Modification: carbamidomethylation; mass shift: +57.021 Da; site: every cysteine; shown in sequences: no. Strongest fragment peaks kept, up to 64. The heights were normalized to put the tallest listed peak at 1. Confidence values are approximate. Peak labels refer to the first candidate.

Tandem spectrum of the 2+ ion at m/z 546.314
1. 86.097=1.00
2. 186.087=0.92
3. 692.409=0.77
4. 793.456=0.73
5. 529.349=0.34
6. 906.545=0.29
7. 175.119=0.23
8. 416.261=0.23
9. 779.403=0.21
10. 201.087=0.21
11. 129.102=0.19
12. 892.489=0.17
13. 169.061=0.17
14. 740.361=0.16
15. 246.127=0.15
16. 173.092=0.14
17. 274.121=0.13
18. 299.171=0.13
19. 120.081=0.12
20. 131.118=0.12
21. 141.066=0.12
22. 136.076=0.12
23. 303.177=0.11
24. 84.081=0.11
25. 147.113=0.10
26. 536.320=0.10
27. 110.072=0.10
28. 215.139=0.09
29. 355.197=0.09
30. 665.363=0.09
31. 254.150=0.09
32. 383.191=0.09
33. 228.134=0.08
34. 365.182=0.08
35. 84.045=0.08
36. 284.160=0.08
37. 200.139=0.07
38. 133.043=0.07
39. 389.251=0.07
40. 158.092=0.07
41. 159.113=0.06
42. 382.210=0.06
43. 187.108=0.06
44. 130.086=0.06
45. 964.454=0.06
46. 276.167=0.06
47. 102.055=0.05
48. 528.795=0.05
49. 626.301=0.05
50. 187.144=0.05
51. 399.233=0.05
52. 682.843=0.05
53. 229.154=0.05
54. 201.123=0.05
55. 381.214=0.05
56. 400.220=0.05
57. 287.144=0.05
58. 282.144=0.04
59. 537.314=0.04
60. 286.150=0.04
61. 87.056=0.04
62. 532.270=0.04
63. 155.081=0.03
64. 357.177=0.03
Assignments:
175.119: y1
303.177: y2
416.261: y3
529.349: y4
692.409: y5
793.456: y6
906.545: y7
186.087: b2
299.171: b3
400.220: b4
286.150: y2-NH3
399.233: y3-NH3
169.061: b2-NH3
282.144: b3-NH3
382.210: b4-H2O
383.191: b4-NH3
158.092: a2
537.314: parent-H2O^2+
187.144: int LT-CO
200.139: int NL-CO
215.139: int LT
228.134: int NL
84.045: imm(Q-NH3)
86.097: imm(L/I)
87.056: imm(N)
136.076: imm(Y)
Proposed peptide: ANLTYILQR (99%)
Mods: none; Formula: C49H82N14O14; Calculated monoisotopic mass: 1090.6135 Da; Explained intensity: 63%; Order not fixed by the main ion series: A1-N2
Likely co-fragmented peptide: AELNEFLTR (2+), giving b2 201.087, y2 276.167, y3 389.251, y4 536.320, y5 665.363, y6 779.403, y7 892.489

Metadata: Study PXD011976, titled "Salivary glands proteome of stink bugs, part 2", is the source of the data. The biological source of the sample is Nezara viridula. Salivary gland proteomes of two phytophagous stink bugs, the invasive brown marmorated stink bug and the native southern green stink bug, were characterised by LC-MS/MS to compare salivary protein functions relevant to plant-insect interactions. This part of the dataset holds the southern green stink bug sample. Sample conditions: material: salivary glands; sex and stage: mature female; extract: soluble protein extract, trypsin digest. Digestion: trypsin. Spectra were acquired on Q Exactive Plus.